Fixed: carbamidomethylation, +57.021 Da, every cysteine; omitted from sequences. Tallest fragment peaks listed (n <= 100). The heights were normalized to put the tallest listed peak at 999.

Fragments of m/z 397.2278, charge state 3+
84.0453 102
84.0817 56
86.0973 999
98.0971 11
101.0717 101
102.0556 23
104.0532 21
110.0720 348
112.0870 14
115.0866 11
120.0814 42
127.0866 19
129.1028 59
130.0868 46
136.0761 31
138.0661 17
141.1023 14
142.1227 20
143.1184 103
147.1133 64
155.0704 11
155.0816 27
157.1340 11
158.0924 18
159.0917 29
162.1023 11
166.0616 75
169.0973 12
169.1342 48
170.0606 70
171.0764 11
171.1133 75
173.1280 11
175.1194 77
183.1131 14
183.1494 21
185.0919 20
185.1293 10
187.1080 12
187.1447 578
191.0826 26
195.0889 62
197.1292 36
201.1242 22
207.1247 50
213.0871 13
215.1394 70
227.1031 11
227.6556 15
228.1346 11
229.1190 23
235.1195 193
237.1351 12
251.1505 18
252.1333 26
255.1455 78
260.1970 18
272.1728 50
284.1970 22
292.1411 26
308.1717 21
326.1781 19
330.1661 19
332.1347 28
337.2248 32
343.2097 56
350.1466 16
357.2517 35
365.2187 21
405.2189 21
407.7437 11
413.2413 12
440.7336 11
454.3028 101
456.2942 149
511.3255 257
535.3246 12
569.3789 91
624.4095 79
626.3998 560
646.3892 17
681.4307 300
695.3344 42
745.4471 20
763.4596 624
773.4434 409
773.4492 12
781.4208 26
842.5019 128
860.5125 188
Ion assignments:
175.1194: y_1 +R
272.1728: y_2 +P
343.2097: y_3 +A
456.2942: y_4 +L
569.3789: y_5 +I
626.3998: y_6 +G
763.4596: y_7 +H
860.5125: y_8 +P
215.1394: b_2 +TL
330.1661: b_3 +D
158.0924: y_1-NH3
255.1455: y_2-NH3
197.1292: b_2-H2O
187.1447: a_2
141.1023: internal AP-CO
143.1184: internal GI-CO
157.1340: internal LA-CO
169.0973: internal AP
171.1133: internal GI
185.0919: internal DP-CO
185.1293: internal LA
195.0889: internal HG
201.1242: internal LD-CO
207.1247: internal PH-CO
213.0871: internal DP
229.1190: internal LD
235.1195: internal PH
284.1970: internal GIL
292.1411: internal PHG
308.1717: internal HGI
350.1466: internal DPH
86.0973: imm. L/I
110.0720: imm. H
112.0870: imm. R-NH3
Interpretation: TLDPHGILAPR
How sure: 99%
Modified residues: none
Monoisotopic mass: 1188.6615 Da
Precursor error: +0.1 ppm
Intensity explained: 63%
Bond coverage: 9 of 10
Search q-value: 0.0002
From protein: D-lactate dehydrogenase (cytochrome) (SRIMR7_04535, A0ABY3YUR1)
Residues: 536-546

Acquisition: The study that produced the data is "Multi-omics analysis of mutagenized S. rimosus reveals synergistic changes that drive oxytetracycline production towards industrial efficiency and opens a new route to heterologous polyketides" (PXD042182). Sample organism: Streptomyces rimosus subsp. rimosus. Experimental condition: material: cells. Proteins were cut into peptides with trypsin. Instrument used: Q Exactive HF. Peaks come from MaxQuant's processed lists, in which most multiply charged fragments are given as 1+.